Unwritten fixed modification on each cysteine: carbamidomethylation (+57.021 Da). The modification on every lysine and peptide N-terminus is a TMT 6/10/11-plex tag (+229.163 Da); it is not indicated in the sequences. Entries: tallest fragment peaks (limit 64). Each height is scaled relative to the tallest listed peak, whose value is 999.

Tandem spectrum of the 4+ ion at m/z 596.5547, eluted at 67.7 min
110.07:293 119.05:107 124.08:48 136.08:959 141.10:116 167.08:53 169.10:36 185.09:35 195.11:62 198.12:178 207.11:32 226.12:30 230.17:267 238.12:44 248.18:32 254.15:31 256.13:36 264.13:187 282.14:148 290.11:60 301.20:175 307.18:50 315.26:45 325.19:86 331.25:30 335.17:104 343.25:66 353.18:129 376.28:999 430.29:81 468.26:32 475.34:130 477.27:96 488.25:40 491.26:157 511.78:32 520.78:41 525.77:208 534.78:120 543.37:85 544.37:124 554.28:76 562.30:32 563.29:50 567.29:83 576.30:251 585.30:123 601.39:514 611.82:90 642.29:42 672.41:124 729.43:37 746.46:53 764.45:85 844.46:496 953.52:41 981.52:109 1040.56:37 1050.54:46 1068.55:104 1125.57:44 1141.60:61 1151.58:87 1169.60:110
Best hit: LSLEGDHSTPPSAYGS(ph)VK
Probability: 99%
Modifications: phosphorylation on S16; Monoisotopic mass: 2382.1874 Da; Intensity explained: 80%; Measured neutral mass: 2382.190 Da
Peak labels:
110.07	H immonium
136.08	Y immonium
167.08	PS-18 internal
185.09	PS internal
195.11	PP internal
230.17	tag ion
238.12	PSA-18 internal
256.13	PSA internal
264.13	PPS-18 internal
282.14	PPS internal
301.20	y4-98^2
315.26	a1
343.25	b1
353.18	PPSA internal
376.28	y1
430.29	b2
475.34	y2
491.26	b7^2
525.77	b8-18^2
534.78	b8^2
543.37	b3
544.37	y3-98
576.30	b9-18^2
585.30	b9^2
601.39	y4-98
672.41	b4
729.43	b5
764.45	y5-98
844.46	b6
953.52	a7
981.52	b7
1040.56	a8
1050.54	b8-18
1068.55	b8
1141.60	a9
1151.58	b9-18
1169.60	b9

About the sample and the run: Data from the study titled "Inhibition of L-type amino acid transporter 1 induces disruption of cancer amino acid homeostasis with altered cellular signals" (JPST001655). The sample analysed here came from Homo sapiens. Conditions of this sample: material: biliary tract cancer cells; strain: KKU-100; time: 15 min; extract: Fe(III)-IMAC phosphopeptide enrichment. The proteins were cleaved with trypsin. Acquisition was done on Q Exactive.